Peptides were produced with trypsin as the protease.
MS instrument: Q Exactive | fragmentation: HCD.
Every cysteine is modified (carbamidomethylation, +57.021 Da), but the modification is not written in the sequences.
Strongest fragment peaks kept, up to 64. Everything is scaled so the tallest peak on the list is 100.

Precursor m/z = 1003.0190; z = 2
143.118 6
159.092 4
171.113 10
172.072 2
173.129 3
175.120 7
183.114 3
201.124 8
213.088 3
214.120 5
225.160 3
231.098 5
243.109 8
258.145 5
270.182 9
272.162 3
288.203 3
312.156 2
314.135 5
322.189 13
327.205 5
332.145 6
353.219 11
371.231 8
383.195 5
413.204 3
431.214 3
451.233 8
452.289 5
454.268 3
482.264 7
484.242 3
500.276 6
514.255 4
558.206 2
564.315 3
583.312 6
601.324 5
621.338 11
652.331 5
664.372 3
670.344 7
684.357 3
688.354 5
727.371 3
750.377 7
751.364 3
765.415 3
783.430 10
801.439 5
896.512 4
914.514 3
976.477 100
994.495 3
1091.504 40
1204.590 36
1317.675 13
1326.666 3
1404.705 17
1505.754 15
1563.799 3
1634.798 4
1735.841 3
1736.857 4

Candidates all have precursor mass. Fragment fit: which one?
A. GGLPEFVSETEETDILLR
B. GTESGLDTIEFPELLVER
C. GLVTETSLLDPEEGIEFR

It is C, GLVTETSLLDPEEGIEFR. b and y ion matches: 3 for A, 1 for B and 22 for C.

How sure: 99%
Peak identities:
| m/z | ion |
|---|---|
| 175.120 | y1 |
| 322.189 | y2 |
| 451.233 | y3 |
| 564.315 | y4 |
| 621.338 | y5 |
| 750.377 | y6 |
| 976.477 | y8 |
| 1091.504 | y9 |
| 1204.590 | y10 |
| 1317.675 | y11 |
| 1404.705 | y12 |
| 1505.754 | y13 |
| 1634.798 | y14 |
| 1735.841 | y15 |
| 171.113 | b2 |
| 270.182 | b3 |
| 371.231 | b4 |
| 500.276 | b5 |
| 601.324 | b6 |
| 688.354 | b7 |
| 801.439 | b8 |
| 914.514 | b9 |
| 353.219 | b4-18 |
| 482.264 | b5-18 |
| 583.312 | b6-18 |
| 670.344 | b7-18 |
| 783.430 | b8-18 |
| 896.512 | b9-18 |
| 143.118 | a2 |
| 994.495 | precursor-17^2+ |
| 173.129 | internal-VT-28 |
| 183.114 | internal-VT-18 |
| 201.124 | internal-VT |
| 213.088 | internal-DP |
| 231.098 | internal-TE |
| 314.135 | internal-TET-18 |
| 332.145 | internal-TET |
| 431.214 | internal-VTET |
| 1736.857 | y15 isotope |